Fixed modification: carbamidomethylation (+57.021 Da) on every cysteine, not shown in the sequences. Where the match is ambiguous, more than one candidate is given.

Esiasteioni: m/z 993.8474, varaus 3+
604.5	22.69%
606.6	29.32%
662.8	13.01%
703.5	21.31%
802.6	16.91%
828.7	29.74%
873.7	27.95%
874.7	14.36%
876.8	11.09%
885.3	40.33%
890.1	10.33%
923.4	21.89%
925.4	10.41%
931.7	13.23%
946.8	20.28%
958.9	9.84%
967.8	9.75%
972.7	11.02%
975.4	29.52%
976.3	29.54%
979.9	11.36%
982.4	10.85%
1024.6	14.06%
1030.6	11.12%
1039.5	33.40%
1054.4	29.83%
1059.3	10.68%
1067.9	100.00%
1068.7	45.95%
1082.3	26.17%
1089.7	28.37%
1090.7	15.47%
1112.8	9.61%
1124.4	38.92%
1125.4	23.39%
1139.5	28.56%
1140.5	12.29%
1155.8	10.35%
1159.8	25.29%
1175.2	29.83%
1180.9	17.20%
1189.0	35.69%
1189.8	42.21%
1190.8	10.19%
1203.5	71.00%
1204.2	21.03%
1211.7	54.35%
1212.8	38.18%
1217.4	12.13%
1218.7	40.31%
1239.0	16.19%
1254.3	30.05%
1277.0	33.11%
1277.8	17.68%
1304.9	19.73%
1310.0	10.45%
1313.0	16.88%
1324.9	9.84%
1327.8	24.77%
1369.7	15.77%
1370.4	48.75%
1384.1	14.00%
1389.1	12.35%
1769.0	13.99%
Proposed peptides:
1) LQDAFSALGQSCLLELPQIAVVGGQSAGK with a sodium ion in place of a proton (+21.982 Da) (unlocalised) - high
From protein: Dynamin-3 (Dnm3, Q8BZ98)
Taxon: Mus musculus
Fragment ions: 1067.9 y21++, 1203.5 y24++, 1211.7 y13, 885.3 b16++ or b9-H2O, 1124.4 y22++, 1212.8 y13 13C, 1189.0 b22++, 1039.5 y20++, 1277.0 y25++, 1054.4 b19++, 828.7 b15++, 975.4 y19++, 606.6 y13++, 1139.5 b21++, 1089.7 b20++, 873.7 y10, 1159.8 y23++, 604.5 y7, 703.5 y8, 802.6 y9, 1369.7 y27++, 874.7 y10 13C, 1769.0 b16, 931.7 y18++, 662.8 y14++, 1389.1 b27++, 1217.4 b23++, 1310.0 b25++, 1324.9 y14

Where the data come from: Origin (species): Mus musculus. Tissue protein extracts separated by SDS-PAGE (65 µg), gel slices digested in-gel with trypsin; phosphopeptides enriched by SCX fractionation and IMAC; LC-MS/MS on LTQ-Velos-Orbitrap. Sample details: run type: fraction series; material: brain; extract: whole proteome, in-gel tryptic digest; fraction: 5. The protein sample was treated with trypsin for digestion. The fragments were produced by CID. Fragments were measured at unit resolution, so match them within 0.5 m/z.